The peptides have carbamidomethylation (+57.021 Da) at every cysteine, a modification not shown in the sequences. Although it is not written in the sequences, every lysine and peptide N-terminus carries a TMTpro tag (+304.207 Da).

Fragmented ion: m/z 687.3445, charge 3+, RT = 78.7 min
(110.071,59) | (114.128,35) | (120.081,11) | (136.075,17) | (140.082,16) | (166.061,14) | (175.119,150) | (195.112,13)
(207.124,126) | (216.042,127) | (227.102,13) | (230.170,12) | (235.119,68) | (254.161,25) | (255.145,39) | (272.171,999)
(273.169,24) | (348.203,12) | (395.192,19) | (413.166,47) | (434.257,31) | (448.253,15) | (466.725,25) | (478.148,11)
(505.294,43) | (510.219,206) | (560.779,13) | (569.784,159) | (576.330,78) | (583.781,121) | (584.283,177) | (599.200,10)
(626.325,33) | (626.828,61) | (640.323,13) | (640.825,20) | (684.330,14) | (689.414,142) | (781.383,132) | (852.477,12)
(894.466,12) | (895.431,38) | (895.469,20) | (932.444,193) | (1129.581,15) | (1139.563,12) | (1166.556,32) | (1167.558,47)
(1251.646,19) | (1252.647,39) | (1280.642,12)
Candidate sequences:
1) EAALY(+79.97)PHLPPEADPR 0.99
Modifications: phosphorylation on Y5
Precursor error: +0.8 ppm
Matched intensity: 78%
From protein: Sequestosome-1 (SQSTM1, Q13501)
Protein positions: 379-393
Protein's organism: Homo sapiens
Residues whose order the peaks leave open: P6-H7, P10-D13
Assignments:
110.071 → imm. H
136.075 → imm. Y
175.119 → y1
195.112 → PP internal
207.124 → PH-CO internal
216.042 → imm. Y(ph)
227.102 → PE internal
235.119 → PH internal
254.161 → y2-H2O
255.145 → y2-NH3
272.171 → y2
348.203 → PHL internal
395.192 → PPEA internal
413.166 → PEAD internal
434.257 → b1
478.148 → Y(+79.97)PH internal
505.294 → b2
510.219 → PPEAD internal
576.330 → b3
583.781 → b7(2+)
640.323 → b8(2+)
640.825 → b8(2+) iso1
684.330 → y6
689.414 → b4
781.383 → y7
894.466 → y8
932.444 → b5
1166.556 → b7
1167.558 → b7 iso1

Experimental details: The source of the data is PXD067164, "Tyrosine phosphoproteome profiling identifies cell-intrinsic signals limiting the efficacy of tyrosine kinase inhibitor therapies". The sample was taken from Homo sapiens. The proteins were cleaved with trypsin. Instrument: Orbitrap Exploris 480, HCD.